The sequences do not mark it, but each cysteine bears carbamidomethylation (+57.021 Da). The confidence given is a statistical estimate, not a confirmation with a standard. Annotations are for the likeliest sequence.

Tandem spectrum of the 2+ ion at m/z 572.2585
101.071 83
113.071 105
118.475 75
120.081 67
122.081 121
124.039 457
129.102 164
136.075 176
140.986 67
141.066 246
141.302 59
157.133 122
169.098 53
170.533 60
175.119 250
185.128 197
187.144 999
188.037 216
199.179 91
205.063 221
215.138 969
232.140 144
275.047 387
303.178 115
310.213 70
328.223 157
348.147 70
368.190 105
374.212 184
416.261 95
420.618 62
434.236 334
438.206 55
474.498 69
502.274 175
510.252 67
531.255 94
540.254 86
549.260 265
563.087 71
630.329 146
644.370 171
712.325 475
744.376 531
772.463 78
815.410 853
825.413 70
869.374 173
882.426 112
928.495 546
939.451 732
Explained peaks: y1 +R 175.119, y4 +GTT 434.236, y5 +D 549.260, y6 +Y 712.325, y7 +L 825.413, y8 +G 882.426, y9 +G 939.451, b2 +GM[Oxidation] 205.063, y5-H2O 531.255, b2-CH4SO 141.066, b5-CH4SO 368.190, prec-CH4SO++ 540.254, Imm-Y 136.075
Putative peptide: GM[Oxidation]GGLYDGTTR
Match confidence: secure, 99%
Modified residues: oxidation on M2
Molecular formula: C46H74N14O18S
Mass error: -0.2 ppm
Explained intensity: 28%
Bond coverage: 7 of 10
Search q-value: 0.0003
Neutral mass: 1142.502 Da
Residues whose order the peaks leave open: G1-M2, G8-T10

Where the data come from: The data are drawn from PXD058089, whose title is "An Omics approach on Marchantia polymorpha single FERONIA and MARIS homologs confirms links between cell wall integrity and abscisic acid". Species of origin: Marchantia polymorpha. Experimental condition: run type: fraction series; material: thallus with rhizoids; pooled conditions: Tak-1, Tak-2, Mpfer-1, Mpmri-1; extract: strong cation exchange fractionation; fraction: SCX fraction 6. The sample was digested using trypsin. Fragmentation: HCD; instrument: Q Exactive Plus.